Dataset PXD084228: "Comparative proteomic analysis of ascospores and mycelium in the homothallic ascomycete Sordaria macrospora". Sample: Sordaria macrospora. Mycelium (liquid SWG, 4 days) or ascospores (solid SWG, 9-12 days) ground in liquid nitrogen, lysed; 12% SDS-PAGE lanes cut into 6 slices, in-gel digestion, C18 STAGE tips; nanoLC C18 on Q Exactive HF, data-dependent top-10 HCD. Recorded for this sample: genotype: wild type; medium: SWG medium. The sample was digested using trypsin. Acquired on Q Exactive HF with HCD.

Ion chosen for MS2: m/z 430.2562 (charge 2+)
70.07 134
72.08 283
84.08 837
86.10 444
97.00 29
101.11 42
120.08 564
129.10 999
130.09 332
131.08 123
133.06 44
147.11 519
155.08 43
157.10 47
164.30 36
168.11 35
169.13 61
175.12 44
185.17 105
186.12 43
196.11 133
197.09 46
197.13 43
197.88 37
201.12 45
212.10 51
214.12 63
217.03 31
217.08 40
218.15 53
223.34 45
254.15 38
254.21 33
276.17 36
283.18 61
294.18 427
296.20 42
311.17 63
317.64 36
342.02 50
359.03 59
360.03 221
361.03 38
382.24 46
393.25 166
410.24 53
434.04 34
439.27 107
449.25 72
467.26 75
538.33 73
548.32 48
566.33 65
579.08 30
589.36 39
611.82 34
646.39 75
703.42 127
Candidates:
1. [+27.9949]-KGGPVVFK (90%)
Modified residues: formylation on the N-terminus
Elemental formula: C41H66N10O10
Error: +1.8 ppm
Cleavages seen: 5 of 7
Neutral mass: 858.498 Da
Fragment ions:
  129.10 a1
  84.08 immonium K-NH3
  120.08 immonium F
  147.11 y1
  294.18 y2
  130.09 y1-NH3
  72.08 immonium V
  393.25 y3
  70.07 immonium P
  196.11 b2-H2O
  703.42 y7
  439.27 a5
  467.26 b5
  449.25 b5-H2O
  566.33 b6
  311.17 int. GGPV
  214.12 b2
  169.13 int. PV-CO
  212.10 int. GGP
  548.32 b6-H2O
  157.10 b1
  197.09 b2-NH3
  155.08 int. GP
  186.12 a2
  197.13 int. PV
  101.11 immonium K
  296.20 int. PVV
  254.15 int. GPV
  276.17 y2-H2O